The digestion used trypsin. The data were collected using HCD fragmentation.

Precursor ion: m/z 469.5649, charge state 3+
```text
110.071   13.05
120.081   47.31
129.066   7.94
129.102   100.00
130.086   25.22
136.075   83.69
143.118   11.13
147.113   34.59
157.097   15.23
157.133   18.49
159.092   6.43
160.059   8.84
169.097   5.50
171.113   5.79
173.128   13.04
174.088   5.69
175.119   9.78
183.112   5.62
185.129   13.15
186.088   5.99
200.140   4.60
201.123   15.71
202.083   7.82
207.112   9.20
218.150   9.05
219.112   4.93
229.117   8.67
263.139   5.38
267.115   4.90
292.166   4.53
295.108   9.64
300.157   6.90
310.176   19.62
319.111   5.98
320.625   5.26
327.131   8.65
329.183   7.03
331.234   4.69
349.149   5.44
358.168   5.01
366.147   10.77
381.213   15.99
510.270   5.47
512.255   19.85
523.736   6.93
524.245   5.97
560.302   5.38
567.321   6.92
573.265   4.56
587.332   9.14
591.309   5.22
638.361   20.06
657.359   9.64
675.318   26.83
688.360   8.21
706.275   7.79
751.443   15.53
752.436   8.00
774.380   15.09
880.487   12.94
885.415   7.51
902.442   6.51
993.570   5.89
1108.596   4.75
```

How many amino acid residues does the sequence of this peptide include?
12 residues long.

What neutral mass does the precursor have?
From (m/z − 1.00728) × 3 we get 1405.673 Da.

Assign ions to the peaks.
147.11 [y1 +K], 310.18 [y2 +Y], 381.21 [y3 +A], 512.26 [y4 +M], 675.32 [y5 +Y], 774.38 [y6 +V], 902.44 [y7 +Q], 157.10 [b2 +GV], 358.17 [b4 +NS], 130.09 [y1-NH3], 292.17 [y2-H2O], 885.42 [y7-NH3], 129.10 [a2], 174.09 [int. NS-CO], 202.08 [int. NS], 263.14 [int. VY], 267.12 [int. YM-CO], 295.11 [int. YM], 349.15 [int. NSF], 366.15 [int. YMA], 120.08 [immonium F], 136.08 [immonium Y]

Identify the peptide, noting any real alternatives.
GVNSFQVYMAYK
Estimated probability: 99%
Probably co-isolated: LALDIEIATYRK/3 at m/z 469.27, with 185.13 [b2], 567.32 [y4], 638.36 [y5], 751.44 [y6], 880.49 [y7], 993.57 [y8], 1108.60 [y9]